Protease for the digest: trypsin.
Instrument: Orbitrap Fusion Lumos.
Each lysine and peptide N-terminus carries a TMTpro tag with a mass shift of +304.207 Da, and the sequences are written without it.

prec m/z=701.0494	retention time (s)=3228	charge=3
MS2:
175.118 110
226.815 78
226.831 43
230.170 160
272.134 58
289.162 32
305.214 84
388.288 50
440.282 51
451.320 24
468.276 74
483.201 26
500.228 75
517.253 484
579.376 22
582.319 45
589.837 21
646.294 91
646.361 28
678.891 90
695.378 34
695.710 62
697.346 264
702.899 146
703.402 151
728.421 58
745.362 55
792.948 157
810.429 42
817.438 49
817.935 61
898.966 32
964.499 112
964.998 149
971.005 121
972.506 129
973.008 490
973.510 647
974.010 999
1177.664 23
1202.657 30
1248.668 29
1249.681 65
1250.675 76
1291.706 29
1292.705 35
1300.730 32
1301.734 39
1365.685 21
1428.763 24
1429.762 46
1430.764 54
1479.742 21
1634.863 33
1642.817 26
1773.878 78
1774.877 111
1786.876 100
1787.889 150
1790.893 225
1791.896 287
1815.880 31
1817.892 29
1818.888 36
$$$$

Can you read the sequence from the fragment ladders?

Neutral mass 2100.126 Da (precursor m/z 701.0494, 3+).

Here is the y series, read from the C-terminus and starting from water plus a proton (19.018):
y1 175.118: +156.100 = R
y2 289.162: +114.044 = N
y4 517.253: +228.091 = maybe M + P, or N + N; order not shown
y5 646.294: +129.041 = E
y6 745.362: +99.068 = V
y7 1177.664: +432.302 = K(+304.21)
y8 1291.706: +114.042 = N
Difference between MH+ and the last y ion: 809.43 = a gap (residues unknown)

b series | from N-terminus | start H+ (1.007):
b1 468.276: +467.269 = Y with the terminal +304.21
b2 582.319: +114.043 = N
b3 697.346: +115.027 = D
b4 810.429: +113.083 = L/I

These steps get as far as YNDLNKVE<228.091>NR, leaving the gaps open. Read L as L or I.

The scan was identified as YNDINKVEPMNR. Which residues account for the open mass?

- PM: calculated 228.093, observed 228.091
Calculated mass 2100.128 Da; observed 2100.126 Da.

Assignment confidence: secure
Annotation: 175.118 [y1], 289.162 [y2], 517.253 [y4], 646.294 [y5], 745.362 [y6], 1177.664 [y7], 1291.706 [y8], 646.361 [y8++], 702.899 [y9++], 817.438 [y11++], 468.276 [b1], 582.319 [b2], 697.346 [b3], 810.429 [b4], 678.891 [b6++], 728.421 [b7++], 792.948 [b8++], 272.134 [y2-NH3], 500.228 [y4-NH3], 440.282 [a1], 695.378 [precursor-NH3+++], 305.214 [tag ion], 695.710 [precursor-NH3+++ isotope], 703.402 [y9++ isotope], 817.935 [y11++ isotope], 1292.705 [y8 isotope]